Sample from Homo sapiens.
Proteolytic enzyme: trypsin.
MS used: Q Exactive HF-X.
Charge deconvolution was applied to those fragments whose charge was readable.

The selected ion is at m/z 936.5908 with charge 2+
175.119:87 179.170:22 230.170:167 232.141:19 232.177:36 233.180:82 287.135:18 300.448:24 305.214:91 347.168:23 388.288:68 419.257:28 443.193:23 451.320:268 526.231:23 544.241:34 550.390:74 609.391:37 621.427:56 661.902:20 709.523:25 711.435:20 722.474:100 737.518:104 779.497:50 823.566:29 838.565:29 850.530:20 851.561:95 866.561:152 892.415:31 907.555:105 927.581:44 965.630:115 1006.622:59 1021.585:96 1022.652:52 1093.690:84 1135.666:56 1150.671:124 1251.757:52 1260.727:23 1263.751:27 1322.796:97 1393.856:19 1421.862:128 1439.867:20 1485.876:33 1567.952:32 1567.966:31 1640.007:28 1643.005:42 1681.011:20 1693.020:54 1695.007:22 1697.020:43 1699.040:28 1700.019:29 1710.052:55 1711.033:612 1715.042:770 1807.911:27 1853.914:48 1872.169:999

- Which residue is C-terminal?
  The residue is lysine (K).

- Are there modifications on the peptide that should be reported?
  Yes, specifically a TMTpro tag on the N-terminus, a TMTpro tag on K1 and a TMTpro tag on K10.

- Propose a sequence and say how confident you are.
  [+304.2071]-K[+304.2071]EVGAGTAVK[+304.2071]
How sure: firm
Not ruled out: none found

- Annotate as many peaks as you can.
  451.320: y1
550.390: y2
621.427: y3
722.474: y4
779.497: y5
850.530: y6
907.555: y7
1006.622: y8
1135.666: y9
737.518: b1
866.561: b2
965.630: b3
1022.652: b4
1093.690: b5
1251.757: b7
1322.796: b8
661.902: b8^2
1421.862: b9
711.435: b9^2
709.523: a1
838.565: a2
927.581: p-H2O^2
1872.169: p
287.135: int GAGT
305.214: cleaved tag

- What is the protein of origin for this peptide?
  Nebulette (NEBL, O76041), residues 597 to 606.

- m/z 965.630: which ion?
  m/z 965.630 is labelled b3, which refers to the first 3 residues (KEV), charge 1+.

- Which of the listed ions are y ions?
  y1, y2, y3, y4, y5, y6, y7, y8 and y9.